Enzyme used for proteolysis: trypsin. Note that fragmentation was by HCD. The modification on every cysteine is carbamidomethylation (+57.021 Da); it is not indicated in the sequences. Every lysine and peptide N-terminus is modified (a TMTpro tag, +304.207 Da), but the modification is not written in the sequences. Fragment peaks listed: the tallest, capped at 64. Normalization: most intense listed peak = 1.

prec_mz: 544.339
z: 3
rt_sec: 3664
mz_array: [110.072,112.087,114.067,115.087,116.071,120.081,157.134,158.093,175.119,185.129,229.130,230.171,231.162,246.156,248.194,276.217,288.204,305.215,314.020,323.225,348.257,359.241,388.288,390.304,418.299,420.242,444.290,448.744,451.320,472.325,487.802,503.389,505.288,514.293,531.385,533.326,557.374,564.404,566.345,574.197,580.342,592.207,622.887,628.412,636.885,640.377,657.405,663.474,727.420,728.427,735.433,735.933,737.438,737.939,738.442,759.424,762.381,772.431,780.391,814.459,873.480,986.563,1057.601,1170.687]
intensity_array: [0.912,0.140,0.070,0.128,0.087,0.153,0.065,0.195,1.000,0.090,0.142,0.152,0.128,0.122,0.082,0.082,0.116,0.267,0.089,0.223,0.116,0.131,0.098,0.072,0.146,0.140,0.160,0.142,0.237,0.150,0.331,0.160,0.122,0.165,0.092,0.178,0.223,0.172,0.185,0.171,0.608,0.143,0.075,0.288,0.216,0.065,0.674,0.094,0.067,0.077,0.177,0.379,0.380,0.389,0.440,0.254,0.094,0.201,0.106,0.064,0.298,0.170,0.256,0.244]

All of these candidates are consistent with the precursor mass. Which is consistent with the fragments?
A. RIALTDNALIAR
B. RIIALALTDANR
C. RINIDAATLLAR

Pick A, RIALTDNALIAR. Matched b and y ions per candidate: 15 for A, 5 for B and 9 for C.

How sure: confident
Fragment annotation: 112.09 is imm(R-17); 157.13 is int. IA-28; 158.09 is y1-17; 175.12 is y1; 185.13 is int. IA; 229.13 is y2-17; 231.16 is b1(2+); 246.16 is y2; 305.22 is cleaved tag; 323.23 is b3(2+); 359.24 is y3; 472.33 is y4; 487.80 is b6(2+); 557.37 is b2-17; 580.34 is b8(2+); 628.41 is b3-17; 636.89 is b9(2+); 640.38 is y6-17; 657.41 is y6; 772.43 is y7; 873.48 is y8; 986.56 is y9; 1057.60 is y10; 1170.69 is y11